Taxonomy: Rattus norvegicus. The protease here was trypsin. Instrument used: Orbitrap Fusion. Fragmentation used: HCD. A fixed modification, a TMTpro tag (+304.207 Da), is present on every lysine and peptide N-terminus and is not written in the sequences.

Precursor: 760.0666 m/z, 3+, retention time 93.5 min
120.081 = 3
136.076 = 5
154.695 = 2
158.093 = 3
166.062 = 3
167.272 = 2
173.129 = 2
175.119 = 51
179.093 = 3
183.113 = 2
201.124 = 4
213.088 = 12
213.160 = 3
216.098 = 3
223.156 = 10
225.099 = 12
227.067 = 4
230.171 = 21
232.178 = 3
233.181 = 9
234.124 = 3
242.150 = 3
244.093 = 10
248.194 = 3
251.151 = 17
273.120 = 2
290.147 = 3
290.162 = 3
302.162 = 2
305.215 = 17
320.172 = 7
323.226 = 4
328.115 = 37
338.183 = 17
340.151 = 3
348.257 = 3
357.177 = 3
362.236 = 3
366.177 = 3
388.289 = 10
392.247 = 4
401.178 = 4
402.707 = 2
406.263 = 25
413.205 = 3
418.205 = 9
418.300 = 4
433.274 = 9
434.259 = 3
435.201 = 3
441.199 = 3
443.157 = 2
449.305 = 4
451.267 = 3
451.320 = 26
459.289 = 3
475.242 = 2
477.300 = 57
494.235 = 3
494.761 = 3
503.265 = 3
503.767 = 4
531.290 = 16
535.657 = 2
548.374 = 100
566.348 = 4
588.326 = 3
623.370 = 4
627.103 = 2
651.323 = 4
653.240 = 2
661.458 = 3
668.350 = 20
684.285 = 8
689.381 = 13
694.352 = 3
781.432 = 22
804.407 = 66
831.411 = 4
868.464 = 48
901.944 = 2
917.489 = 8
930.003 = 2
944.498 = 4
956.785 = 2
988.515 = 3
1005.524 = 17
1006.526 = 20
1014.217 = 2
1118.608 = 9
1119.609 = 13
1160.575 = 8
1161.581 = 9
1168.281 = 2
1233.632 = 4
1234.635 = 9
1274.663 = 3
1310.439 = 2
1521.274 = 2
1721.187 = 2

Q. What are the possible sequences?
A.
1. TAPDDLQDLHSLHLQDR 99%

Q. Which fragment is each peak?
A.
mz,ion
175.12,y1
290.15,y2
418.21,y3
531.29,y4
668.35,y5
781.43,y6
868.46,y7
1005.52,y8
503.27,y8 2+
1118.61,y9
1233.63,y10
406.26,b1
477.30,b2
689.38,b4
804.41,b5
917.49,b6
1160.58,b8
158.09,y1-NH3
273.12,y2-NH3
401.18,y3-NH3
651.32,y5-NH3
459.29,b2-H2O
449.31,a2
173.13,internal-SL-CO
183.11,internal-SL-H2O
201.12,internal-SL
213.09,internal-PD
216.10,internal-QD-CO
223.16,internal-LH-CO
225.10,internal-HS
242.15,internal-LQ
244.09,internal-QD
251.15,internal-LH
320.17,internal-LHS-H2O
328.12,internal-PDD
338.18,internal-LHS
357.18,internal-DLQ
366.18,internal-DLH
441.20,internal-PDDL
451.27,internal-LHSL
475.24,internal-HSLH
494.24,internal-QDLH
684.29,internal-PDDLQD
305.22,whole tag
503.77,y8 2+ isotope
1006.53,y8 isotope
1119.61,y9 isotope
1161.58,b8 isotope

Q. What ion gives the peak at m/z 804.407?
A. The peak at m/z 804.407 is b5: the first 5 residues (TAPDD), charge 1+.

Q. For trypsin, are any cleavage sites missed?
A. No, none.

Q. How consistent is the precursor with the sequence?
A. Compared with the calculated m/z (760.0631), the error amounts to +4.6 ppm.